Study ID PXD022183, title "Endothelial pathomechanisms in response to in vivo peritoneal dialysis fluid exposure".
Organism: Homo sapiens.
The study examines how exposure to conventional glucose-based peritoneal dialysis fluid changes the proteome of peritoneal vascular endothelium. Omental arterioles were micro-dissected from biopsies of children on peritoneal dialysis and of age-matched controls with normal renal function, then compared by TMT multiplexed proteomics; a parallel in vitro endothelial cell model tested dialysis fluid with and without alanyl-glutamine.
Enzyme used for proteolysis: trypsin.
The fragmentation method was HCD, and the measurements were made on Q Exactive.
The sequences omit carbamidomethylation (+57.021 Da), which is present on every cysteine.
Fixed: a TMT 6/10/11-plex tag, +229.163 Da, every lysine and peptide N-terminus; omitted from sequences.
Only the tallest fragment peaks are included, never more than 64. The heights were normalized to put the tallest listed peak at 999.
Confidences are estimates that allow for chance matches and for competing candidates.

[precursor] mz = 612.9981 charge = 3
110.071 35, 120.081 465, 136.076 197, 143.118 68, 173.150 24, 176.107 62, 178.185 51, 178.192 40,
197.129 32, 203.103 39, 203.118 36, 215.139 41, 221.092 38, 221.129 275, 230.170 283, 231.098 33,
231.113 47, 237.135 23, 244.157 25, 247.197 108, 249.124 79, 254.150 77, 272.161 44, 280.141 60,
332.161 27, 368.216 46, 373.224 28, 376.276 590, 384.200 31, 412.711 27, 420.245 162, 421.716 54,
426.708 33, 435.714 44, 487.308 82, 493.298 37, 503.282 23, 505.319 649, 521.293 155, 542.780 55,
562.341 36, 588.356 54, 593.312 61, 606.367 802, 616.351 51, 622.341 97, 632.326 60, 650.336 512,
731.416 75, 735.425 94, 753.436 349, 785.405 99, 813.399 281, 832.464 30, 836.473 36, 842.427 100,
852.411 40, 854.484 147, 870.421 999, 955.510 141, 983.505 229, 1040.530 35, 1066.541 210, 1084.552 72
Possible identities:
1) W(kyn)TEYGLTFTEK 90%
Molecular formula: C80[13C]8H131N15[15N]2O25
Precursor error: +0.7 ppm
Cleavages seen: 10 of 10
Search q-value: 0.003
Source protein: Non-selective voltage-gated ion channel VDAC1 (VDAC1, P21796)
Measured neutral mass: 1835.972 Da
Marked peaks: y1 at 376.276, y2 at 505.319, y3 at 606.367, y4 at 753.436, y5 at 854.484, b1 at 420.245, b2 at 521.293, b3 at 650.336, b4 at 813.399, b5 at 870.421, b6 at 983.505, b7 at 1084.552, y2-18 at 487.308, y2-18^2+ at 244.157, y3-18 at 588.356, y4-18 at 735.425, y4-18^2+ at 368.216, y5-18 at 836.473, b2-18 at 503.282, b3-18 at 632.326, b5-18 at 852.411, b7-18 at 1066.541, a2 at 493.298, a3 at 622.341, a4 at 785.405, a5 at 842.427, a6 at 955.510, internal LT-18 at 197.129, internal TE-28 at 203.103, internal LT at 215.139, internal YG at 221.092, internal TF-28 at 221.129, internal TE at 231.098, internal TF-18 at 231.113, internal TF at 249.124, internal GLT-18 at 254.150, internal GLT at 272.161, F immonium at 120.081, Y immonium at 136.076, whole tag at 230.170